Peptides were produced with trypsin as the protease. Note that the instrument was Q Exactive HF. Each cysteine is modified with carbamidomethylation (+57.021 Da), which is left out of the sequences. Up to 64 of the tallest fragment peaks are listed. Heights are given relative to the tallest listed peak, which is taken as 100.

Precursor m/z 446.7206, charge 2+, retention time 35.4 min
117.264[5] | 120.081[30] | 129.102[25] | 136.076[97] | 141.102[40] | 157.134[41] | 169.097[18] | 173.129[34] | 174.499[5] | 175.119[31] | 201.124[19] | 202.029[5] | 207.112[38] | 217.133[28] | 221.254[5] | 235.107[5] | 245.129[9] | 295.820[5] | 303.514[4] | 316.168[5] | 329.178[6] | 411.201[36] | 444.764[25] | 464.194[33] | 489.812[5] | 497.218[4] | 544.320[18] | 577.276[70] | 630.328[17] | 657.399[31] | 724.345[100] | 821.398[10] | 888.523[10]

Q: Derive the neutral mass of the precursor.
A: First m/z − 1.00728, then × 2: 891.427 Da.

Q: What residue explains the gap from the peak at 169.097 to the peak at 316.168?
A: Gap of 147.071 observed, consistent with residue mass 147.068 for phenylalanine (F).

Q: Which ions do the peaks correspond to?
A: y5 at 724.345, y4 at 577.276, a2 at 141.102, y6 2+ at 411.201, y3 at 464.194, y1 at 175.119, imm(F) at 120.081, int PF-CO at 217.133, b2 at 169.097, y6 at 821.398, int PF at 245.129, b3 at 316.168

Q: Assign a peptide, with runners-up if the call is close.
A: APFLCER (confidence 99%)

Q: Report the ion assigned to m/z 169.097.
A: m/z 169.097 corresponds to b2, i.e. the first 2 residues (AP), charge 1+.

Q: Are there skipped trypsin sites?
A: None.